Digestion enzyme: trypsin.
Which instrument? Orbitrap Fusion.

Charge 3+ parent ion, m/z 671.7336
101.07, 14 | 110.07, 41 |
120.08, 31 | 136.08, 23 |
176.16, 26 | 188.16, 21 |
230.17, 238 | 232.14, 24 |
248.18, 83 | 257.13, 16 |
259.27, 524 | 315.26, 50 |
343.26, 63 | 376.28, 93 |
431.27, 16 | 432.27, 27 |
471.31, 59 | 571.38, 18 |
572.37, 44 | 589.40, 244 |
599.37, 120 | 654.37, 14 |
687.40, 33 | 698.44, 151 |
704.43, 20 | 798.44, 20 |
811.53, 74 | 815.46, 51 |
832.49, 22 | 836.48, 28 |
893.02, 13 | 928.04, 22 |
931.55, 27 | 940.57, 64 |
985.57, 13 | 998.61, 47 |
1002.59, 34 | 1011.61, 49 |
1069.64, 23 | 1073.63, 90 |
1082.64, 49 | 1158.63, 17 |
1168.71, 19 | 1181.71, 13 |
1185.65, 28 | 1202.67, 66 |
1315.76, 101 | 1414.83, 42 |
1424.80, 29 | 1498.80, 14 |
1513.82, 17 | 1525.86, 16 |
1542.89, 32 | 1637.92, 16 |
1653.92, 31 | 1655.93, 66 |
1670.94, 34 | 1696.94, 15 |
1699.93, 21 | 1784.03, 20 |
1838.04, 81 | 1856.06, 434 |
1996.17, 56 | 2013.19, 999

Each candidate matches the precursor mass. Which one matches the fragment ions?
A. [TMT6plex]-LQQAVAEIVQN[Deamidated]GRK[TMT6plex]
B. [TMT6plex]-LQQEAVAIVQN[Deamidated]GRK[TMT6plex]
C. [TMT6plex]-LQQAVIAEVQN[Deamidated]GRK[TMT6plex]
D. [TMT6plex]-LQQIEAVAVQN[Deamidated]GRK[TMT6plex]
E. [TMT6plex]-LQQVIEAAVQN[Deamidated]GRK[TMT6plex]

E fits best.

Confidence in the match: firm
Peak identities:
  101.07 immonium Q
  230.17 whole tag
  315.26 a1
  343.26 b1
  376.28 y1
  471.31 b2
  571.38 a3
  572.37 y3-NH3
  589.40 y3
  599.37 b3
  687.40 y4-NH3
  698.44 b4
  704.43 y4
  811.53 b5
  815.46 y5-NH3
  832.49 y5
  931.55 y6
  940.57 b6
  985.57 y7-NH3
  1002.59 y7
  1011.61 b7
  1073.63 y8
  1082.64 b8
  1181.71 b9
  1185.65 y9-NH3
  1202.67 y9
  1315.76 y10
  1414.83 y11
  1424.80 b11
  1525.86 y12-NH3
  1542.89 y12
  1637.92 b13
  1653.92 y13-NH3
  1670.94 y13
  2013.19 prec